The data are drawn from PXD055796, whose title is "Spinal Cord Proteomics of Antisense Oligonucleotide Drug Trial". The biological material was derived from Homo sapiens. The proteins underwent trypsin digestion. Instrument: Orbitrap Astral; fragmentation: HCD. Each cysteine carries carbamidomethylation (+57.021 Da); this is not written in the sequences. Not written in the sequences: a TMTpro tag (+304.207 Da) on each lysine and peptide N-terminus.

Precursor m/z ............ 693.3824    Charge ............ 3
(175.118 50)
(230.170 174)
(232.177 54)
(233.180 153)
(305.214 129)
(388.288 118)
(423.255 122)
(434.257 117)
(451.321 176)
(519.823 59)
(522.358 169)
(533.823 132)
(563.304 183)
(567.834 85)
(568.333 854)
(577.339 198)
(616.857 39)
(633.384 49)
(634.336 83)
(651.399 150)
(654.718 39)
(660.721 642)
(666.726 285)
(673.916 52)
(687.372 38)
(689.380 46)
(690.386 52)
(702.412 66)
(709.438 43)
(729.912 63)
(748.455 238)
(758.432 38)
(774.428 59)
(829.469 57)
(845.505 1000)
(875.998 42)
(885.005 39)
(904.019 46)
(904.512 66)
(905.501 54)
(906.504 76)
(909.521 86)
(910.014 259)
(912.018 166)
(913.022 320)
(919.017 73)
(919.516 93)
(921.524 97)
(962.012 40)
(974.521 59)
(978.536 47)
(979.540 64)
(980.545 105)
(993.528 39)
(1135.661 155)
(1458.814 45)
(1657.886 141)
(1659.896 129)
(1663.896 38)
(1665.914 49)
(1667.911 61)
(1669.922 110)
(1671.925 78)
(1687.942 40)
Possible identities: {"EEAKS[+79.9663]PPEAK": "99%"}
PTMs: phosphorylation on S5 | Calculated monoisotopic mass: 2077.1278 Da | Error: -1.2 ppm | Bond coverage: 9 of 9 | Precursor neutral mass: 2077.125 Da | Residues whose order the peaks leave open: none
Fragment matches:
451.321 → y1+
522.358 → y2+
651.399 → y3+
748.455 → y4+
845.505 → y5+
423.255 → y5++
758.432 → y8++
434.257 → b1+
563.304 → b2+
634.336 → b3+
533.823 → b4++
633.384 → y3-H2O+
673.916 → y7-H3PO4++
709.438 → y8-H3PO4++
1135.661 → b5-H3PO4+
568.333 → b5-H3PO4++
616.857 → b6-H3PO4++
1458.814 → b8-H3PO4+
729.912 → b8-H3PO4++
660.721 → precursor-H3PO4+++
305.214 → cleaved tag